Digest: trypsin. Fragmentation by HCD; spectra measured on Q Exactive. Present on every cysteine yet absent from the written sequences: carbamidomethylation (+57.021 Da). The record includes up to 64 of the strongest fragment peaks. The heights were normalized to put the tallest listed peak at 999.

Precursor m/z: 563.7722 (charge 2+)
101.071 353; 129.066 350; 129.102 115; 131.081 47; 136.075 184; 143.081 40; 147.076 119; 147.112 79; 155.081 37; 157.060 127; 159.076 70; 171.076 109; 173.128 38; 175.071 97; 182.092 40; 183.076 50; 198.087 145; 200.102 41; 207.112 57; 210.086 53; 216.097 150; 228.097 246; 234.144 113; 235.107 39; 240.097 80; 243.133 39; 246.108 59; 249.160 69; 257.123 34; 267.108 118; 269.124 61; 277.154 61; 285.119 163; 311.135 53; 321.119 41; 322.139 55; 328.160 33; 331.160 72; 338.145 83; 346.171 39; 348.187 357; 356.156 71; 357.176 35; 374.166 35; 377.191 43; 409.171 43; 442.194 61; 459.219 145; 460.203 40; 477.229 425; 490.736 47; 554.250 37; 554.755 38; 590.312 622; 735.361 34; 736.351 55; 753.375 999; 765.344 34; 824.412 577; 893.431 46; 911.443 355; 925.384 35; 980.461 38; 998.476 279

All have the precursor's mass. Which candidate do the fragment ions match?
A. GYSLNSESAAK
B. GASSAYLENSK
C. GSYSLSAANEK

The answer is B. Compare the matched b and y ions: 1 for A, 13 for B and 1 for C.

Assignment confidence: very high
Ion assignments: 101.07 -> a2 | 129.07 -> b2 | 129.10 -> y1-H2O | 131.08 -> AS-CO internal | 136.08 -> imm(Y) | 147.08 -> SS-CO internal | 147.11 -> y1 | 157.06 -> SS-H2O internal | 159.08 -> AS internal | 175.07 -> SS internal | 198.09 -> b3-H2O | 207.11 -> AY-CO internal | 216.10 -> b3 | 228.10 -> ASS-H2O internal | 234.14 -> y2 | 235.11 -> AY internal | 243.13 -> LE internal | 246.11 -> ASS internal | 249.16 -> YL-CO internal | 277.15 -> YL internal | 285.12 -> b4-H2O | 322.14 -> SAY internal | 331.16 -> y3-NH3 | 346.17 -> a5 | 348.19 -> y3 | 356.16 -> b5-H2O | 357.18 -> LEN internal | 374.17 -> b5 | 377.19 -> y6^2 | 409.17 -> SSAY internal | 459.22 -> y4-H2O | 460.20 -> y4-NH3 | 477.23 -> y4 | 490.74 -> y9-H2O^2 | 590.31 -> y5 | 735.36 -> y6-H2O | 736.35 -> y6-NH3 | 753.38 -> y6 | 824.41 -> y7 | 893.43 -> y8-H2O | 911.44 -> y8 | 980.46 -> y9-H2O | 998.48 -> y9